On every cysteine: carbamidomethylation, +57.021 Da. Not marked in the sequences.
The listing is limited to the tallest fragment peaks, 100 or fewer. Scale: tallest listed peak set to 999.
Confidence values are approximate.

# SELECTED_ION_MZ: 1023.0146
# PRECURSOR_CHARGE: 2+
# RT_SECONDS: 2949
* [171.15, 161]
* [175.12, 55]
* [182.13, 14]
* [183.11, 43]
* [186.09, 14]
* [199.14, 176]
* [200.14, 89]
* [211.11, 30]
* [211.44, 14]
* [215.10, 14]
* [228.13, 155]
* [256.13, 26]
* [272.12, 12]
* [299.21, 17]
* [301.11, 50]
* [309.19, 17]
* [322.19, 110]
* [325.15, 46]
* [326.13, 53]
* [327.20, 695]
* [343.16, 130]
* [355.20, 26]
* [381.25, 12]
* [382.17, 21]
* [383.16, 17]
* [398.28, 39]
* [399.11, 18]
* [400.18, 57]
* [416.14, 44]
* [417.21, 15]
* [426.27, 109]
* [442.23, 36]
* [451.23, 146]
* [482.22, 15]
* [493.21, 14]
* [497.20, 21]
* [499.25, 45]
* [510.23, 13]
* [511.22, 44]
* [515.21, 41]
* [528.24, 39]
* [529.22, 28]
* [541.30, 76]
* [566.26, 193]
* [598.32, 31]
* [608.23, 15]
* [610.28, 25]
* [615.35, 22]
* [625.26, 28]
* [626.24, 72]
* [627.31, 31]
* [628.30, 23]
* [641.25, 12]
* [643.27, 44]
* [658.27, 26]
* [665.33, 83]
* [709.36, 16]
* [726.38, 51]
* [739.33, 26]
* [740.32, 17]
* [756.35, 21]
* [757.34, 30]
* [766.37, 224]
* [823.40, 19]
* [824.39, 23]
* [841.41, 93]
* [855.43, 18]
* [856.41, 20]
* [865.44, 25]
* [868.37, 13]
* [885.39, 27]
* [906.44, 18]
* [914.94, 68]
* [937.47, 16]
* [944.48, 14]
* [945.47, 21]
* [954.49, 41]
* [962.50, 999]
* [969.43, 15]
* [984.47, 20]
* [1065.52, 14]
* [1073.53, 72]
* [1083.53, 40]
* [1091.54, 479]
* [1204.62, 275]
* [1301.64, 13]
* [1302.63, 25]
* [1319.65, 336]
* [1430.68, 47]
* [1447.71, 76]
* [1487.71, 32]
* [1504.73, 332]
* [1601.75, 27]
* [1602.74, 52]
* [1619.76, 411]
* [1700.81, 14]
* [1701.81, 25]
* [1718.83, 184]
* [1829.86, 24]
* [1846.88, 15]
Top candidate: VVQVDGQDIEPVTVDEFR (prob. 0.99)
Mods: none | Formula: C89H141N23O32 | Theoretical neutral mass: 2044.0113 Da | Error: +1.6 ppm | Intensity explained: 86% | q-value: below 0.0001 | Protein: Copper resistance protein A, multi-copper oxidase (copA, Q0JZ57) | Position in protein: 314-331 | Observed mass: 2044.015 Da | Order not shown by the fragments: none
Identified fragments:
- a2, 171.15
- y1, 175.12
- internal GQ, 186.09
- b2, 199.14
- internal VQ-CO, 200.14
- internal VD, 215.10
- internal VQ, 228.13
- internal VDG, 272.12
- a3, 299.21
- internal DGQ, 301.11
- b3-H2O, 309.19
- y2, 322.19
- b3, 327.20
- internal QVD, 343.16
- a4, 398.28
- internal QVDG, 400.18
- internal DGQD, 416.14
- b4, 426.27
- internal VQVD, 442.23
- y3, 451.23
- b5, 541.30
- y4, 566.26
- b6, 598.32
- y5, 665.33
- b7-NH3, 709.36
- b7, 726.38
- y6, 766.37
- b8-H2O, 823.40
- b8-NH3, 824.39
- b8, 841.41
- y7, 865.44
- y16-H2O 2+, 914.94
- b9-NH3, 937.47
- y8-H2O, 944.48
- y8-NH3, 945.47
- b9, 954.49
- y8, 962.50
- b10-H2O, 1065.52
- y9-H2O, 1073.53
- b10, 1083.53
- y9, 1091.54
- y10, 1204.62
- y11-H2O, 1301.64
- y11-NH3, 1302.63
- y11, 1319.65
- y12-NH3, 1430.68
- y12, 1447.71
- y13-NH3, 1487.71
- y13, 1504.73
- y14-H2O, 1601.75
- y14-NH3, 1602.74
- y14, 1619.76
- y15-H2O, 1700.81
- y15-NH3, 1701.81
- y15, 1718.83
- y16-NH3, 1829.86
- y16, 1846.88

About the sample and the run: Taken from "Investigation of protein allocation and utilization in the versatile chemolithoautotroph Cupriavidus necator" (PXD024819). Sample: Cupriavidus necator H16. The sample: strain: H16 (DSM 428); genome: GCA_000009285.2; material: whole cells; setting: chemostat steady state; medium: minimal medium, ammonium limitation (fructose carbon source); dilution rate: 0.25 per hour. enzyme=trypsin. The instrument in this experiment was Q Exactive HF; ions were fragmented by HCD.